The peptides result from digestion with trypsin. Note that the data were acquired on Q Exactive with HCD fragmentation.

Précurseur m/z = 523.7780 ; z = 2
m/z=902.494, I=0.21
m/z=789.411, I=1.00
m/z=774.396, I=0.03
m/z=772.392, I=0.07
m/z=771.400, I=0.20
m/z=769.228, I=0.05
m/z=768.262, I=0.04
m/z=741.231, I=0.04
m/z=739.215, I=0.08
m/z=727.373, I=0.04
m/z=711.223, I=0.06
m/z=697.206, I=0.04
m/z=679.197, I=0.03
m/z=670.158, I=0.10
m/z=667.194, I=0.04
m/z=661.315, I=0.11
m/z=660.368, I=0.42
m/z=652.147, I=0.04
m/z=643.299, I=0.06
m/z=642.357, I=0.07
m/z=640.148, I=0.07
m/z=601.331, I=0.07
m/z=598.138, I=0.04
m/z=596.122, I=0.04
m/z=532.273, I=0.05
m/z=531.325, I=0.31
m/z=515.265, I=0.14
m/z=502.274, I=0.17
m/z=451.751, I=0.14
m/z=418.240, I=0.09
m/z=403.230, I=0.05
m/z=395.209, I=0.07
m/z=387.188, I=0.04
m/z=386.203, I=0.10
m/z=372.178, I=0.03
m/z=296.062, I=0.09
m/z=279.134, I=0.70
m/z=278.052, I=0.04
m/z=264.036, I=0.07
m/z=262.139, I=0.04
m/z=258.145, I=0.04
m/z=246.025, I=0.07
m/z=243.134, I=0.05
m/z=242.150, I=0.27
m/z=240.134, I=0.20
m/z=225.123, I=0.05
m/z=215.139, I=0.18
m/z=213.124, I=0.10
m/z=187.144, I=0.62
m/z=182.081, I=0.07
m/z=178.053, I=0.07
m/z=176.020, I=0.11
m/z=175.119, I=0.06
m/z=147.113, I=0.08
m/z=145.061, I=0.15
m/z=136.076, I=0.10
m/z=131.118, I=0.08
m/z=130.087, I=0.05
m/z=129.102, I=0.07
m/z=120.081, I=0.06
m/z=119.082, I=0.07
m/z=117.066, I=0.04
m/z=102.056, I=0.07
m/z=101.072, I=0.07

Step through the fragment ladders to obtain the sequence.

With m/z 523.7780 and charge 2+, the precursor has a neutral mass of 1045.541 Da.

y ladder from the C-terminus, baseline water + proton = 19.018:
y1 147.113: +128.095 = K
y2 262.139: +115.026 = D
y3 418.240: +156.101 = R
y4 531.325: +113.085 = L/I
y5 660.368: +129.043 = E
y6 789.411: +129.043 = E
y7 902.494: +113.083 = L/I
Mass difference, last y ion to MH+: 144.05 = a gap (could be G + S, in either order)

b ions: N-terminus first, starting mass one proton (1.007):
b? 145.061: +144.054 = a gap (could be G + S, in either order)
b? 258.145: +113.084 = L/I
b? 387.188: +129.043 = E

From these steps alone: [144.054 Da]LEELRDK. L is written for L/I.

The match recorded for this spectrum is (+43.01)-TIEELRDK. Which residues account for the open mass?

(+43.01)-T accounts for the 144.054 gap (calc. 144.053).
Calculated mass 1045.540 Da; observed 1045.541 Da.

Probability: 90%
What each peak is:
| m/z | ion |
|---|---|
| 102.056 | imm(E) |
| 117.066 | a1 |
| 129.102 | y1-H2O |
| 130.087 | y1-NH3 |
| 145.061 | b1 |
| 147.113 | y1 |
| 215.139 | internal-IE-CO |
| 225.123 | internal-IE-H2O |
| 240.134 | b2-H2O |
| 243.134 | internal-IE |
| 258.145 | b2 |
| 262.139 | y2 |
| 372.178 | internal-IEE |
| 386.203 | y6-H2O++ |
| 387.188 | b3 |
| 395.209 | y6++ |
| 418.240 | y3 |
| 451.751 | y7++ |
| 515.265 | p-NH3++ |
| 531.325 | y4 |
| 642.357 | y5-H2O |
| 660.368 | y5 |
| 771.400 | y6-H2O |
| 789.411 | y6 |
| 902.494 | y7 |